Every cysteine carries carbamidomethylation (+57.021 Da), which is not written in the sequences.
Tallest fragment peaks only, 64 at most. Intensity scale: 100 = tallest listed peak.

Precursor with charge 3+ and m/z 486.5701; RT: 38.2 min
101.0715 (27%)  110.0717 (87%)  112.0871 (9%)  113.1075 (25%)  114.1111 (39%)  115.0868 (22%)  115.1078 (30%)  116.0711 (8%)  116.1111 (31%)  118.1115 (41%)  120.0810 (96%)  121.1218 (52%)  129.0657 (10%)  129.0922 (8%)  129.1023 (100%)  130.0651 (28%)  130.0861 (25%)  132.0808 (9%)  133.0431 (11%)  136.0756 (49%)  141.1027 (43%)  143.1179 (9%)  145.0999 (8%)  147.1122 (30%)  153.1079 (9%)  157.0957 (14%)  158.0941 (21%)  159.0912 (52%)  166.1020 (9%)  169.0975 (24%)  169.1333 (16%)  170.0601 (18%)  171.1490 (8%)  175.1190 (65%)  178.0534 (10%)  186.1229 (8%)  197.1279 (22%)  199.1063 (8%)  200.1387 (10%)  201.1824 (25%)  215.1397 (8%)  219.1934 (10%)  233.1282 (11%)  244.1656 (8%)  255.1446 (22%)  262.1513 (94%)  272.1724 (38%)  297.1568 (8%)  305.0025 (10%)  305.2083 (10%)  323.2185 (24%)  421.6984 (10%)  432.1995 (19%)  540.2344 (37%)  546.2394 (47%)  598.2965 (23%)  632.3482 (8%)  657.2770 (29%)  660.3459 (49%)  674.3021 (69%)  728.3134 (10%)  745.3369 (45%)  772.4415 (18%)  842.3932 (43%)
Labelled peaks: y1 +R 175.1190 | y2 +P 272.1724 | y3 +C 432.1995 | y4 +N 546.2394 | y5 +Q 674.3021 | y6 +A 745.3369 | y7 +P 842.3932 | y7 2+ 421.6984 | y1-NH3 158.0941 | y2-NH3 255.1446 | y5-NH3 657.2770 | y6-NH3 728.3134 | b6-H2O 598.2965 | PAQ internal 297.1568 | imm Q 101.0715 | imm R-NH3 112.0871 | imm C(cam) 133.0431 | imm W 159.0912
Peptide call: WASGLTPAQNCPR (0.99)
Modifications: only the fixed ones
Share of listed intensity explained: 31%
Bonds covered: 7 of 12
Source protein: Tapasin (TAPBP, O15533)
Protein's organism: Homo sapiens

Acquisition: The sample analysed here came from Homo sapiens. Recorded for this sample: material: colon tissue; method: LC-MS/MS, Q Exactive HF. Digestion protease: trypsin. For these spectra the fragmentation method was HCD.